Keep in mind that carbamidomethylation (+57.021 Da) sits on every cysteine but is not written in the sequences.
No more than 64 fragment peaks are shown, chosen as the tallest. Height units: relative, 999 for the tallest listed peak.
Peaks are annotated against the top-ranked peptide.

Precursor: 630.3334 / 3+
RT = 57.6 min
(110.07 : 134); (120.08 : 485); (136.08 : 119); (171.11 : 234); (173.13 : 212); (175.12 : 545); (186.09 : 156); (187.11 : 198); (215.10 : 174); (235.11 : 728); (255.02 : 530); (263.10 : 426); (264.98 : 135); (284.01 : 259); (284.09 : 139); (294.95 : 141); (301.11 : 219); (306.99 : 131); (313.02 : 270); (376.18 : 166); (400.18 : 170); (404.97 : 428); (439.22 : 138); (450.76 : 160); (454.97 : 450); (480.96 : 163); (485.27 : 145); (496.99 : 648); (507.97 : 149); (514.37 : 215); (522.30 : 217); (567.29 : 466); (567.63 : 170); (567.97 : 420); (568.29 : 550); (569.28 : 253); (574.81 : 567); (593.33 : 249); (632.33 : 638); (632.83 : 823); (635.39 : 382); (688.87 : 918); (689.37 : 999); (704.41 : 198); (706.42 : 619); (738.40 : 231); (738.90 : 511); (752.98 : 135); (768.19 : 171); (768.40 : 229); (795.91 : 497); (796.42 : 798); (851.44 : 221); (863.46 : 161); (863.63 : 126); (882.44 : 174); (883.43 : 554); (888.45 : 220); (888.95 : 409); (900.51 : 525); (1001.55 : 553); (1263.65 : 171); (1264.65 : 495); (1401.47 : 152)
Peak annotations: 175.12 [y1 +R] | 522.30 [y4 +ALY] | 635.39 [y5 +L] | 706.42 [y6 +A] | 900.51 [y8 +GH] | 450.76 [y8 2+] | 1001.55 [y9 +T] | 574.81 [y10 2+ +F] | 1263.65 [y11 +D] | 632.33 [y11 2+] | 688.87 [y12 2+ +I] | 738.40 [y13 2+ +V] | 795.91 [y14 2+ +D] | 171.11 [b2 +LG] | 888.45 [b8] | 851.44 [y15-NH3 2+] | 301.11 [internal-GQD] | 376.18 [internal-IDF] | 400.18 [internal-GQDV] | 110.07 [imm. H] | 120.08 [imm. F] | 136.08 [imm. Y] | 632.83 [y11 2+ M+1] | 689.37 [y12 2+ M+1] | 796.42 [y14 2+ M+1]
Ranking:
#1 LGQDVIDFTGHALALYR - near certain
Elemental formula: C86H133N23O25; Mass error: -3.1 ppm; Intensity explained: 49%; Bond coverage: 12 of 16

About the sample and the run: The biological material was derived from Homo sapiens. Fragmentation was done with HCD.